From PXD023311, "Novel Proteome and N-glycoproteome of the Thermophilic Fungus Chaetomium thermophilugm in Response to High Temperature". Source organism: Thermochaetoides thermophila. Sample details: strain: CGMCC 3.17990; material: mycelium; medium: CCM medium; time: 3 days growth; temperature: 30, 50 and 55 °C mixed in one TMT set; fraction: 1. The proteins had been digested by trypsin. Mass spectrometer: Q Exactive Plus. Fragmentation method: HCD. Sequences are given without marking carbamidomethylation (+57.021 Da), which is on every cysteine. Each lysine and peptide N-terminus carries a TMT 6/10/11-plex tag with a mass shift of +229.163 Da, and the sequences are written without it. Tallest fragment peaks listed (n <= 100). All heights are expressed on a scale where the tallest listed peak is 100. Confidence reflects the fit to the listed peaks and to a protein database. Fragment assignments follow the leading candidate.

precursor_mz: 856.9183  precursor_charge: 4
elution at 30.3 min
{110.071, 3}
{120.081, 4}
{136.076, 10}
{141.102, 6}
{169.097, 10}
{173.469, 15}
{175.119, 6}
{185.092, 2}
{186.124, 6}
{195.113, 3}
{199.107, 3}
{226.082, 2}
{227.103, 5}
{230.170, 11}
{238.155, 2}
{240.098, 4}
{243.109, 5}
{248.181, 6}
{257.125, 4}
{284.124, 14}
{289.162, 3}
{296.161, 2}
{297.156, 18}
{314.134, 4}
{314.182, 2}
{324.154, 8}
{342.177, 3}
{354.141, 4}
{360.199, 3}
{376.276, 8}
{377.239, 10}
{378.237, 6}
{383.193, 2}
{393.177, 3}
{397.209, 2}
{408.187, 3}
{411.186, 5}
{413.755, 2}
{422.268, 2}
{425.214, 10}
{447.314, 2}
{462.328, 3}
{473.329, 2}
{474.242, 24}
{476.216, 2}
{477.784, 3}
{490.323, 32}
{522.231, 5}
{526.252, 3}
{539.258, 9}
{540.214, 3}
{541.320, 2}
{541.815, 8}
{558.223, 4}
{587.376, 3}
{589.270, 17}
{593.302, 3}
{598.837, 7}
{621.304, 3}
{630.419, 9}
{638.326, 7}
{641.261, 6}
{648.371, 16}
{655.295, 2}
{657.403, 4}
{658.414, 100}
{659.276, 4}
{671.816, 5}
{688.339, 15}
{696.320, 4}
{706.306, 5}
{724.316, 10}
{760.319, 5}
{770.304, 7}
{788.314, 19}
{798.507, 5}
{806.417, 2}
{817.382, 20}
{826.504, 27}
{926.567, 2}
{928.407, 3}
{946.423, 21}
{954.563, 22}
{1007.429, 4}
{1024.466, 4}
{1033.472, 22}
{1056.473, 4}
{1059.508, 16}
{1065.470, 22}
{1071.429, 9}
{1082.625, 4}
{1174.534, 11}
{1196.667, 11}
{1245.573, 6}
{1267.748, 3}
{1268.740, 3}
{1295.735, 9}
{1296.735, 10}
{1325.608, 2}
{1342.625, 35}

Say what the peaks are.
y1 +R (175.119), y2 +N (289.162), y3 +A (360.199), y4 +N (474.242), y5 +D (589.270), y6 +V (688.339), y7 +E (817.382), y8 +E (946.423), y9 +L (1059.508), y10 +D (1174.534), y11 +A (1245.573), y12 +P (1342.625), y12 2+ (671.816), y19 2+ (1065.470), b1 +F (377.239), b2 +L (490.323), b3 +P (587.376), b4 +A (658.414), b6 +PA (826.504), b7 +Q (954.563), b8 +Q (1082.625), b9 +N (1196.667), b10 +V (1295.735), y8-H2O (928.407), y12-NH3 (1325.608), y19-CH4SO 2+ (1033.472), y19-H2O 2+ (1056.473), a2 (462.328), a4 (630.419), a6 (798.507), a7 (926.567), int(PA-CO) (141.102), int(PA) (169.097), int(PP) (195.113), int(PE-CO) (199.107), int(PE) (227.103), int(QN) (243.109), int(QQ) (257.125), int(PAD) (284.124), int(PAQ) (297.156), int(PES) (314.134), int(PPE) (324.154), int(QNV) (342.177), int(PADL) (397.209), int(PPES) (411.186), int(PAQQ) (425.214), int(PADLE) (526.252), int(PAQQN) (539.258), int(PPESM[Oxidation]) (558.223), int(PAPAQQ) (593.302), int(PAQQNV) (638.326), int(PADLEE) (655.295), int(PPESM[Oxidation]T) (659.276), Imm-F (120.081), intact tag (230.170), b10 isotope (1296.735)

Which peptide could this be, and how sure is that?
FLPAPAQQNVPPESM[Oxidation]TEPADLEEVDNANR
Certainty: confident, 99%

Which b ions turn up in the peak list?
b1, b2, b3, b4, b6, b7, b8, b9 and b10.

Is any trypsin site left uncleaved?
None were missed.

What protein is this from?
Mitochondrial protein import protein mas5-like protein (CTHT_0067190, G0SGQ5, Chaetomium thermophilum), residues 361 to 389.

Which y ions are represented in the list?
y1, y2, y3, y4, y5, y6, y7, y8, y9, y10, y11, y12 and y19.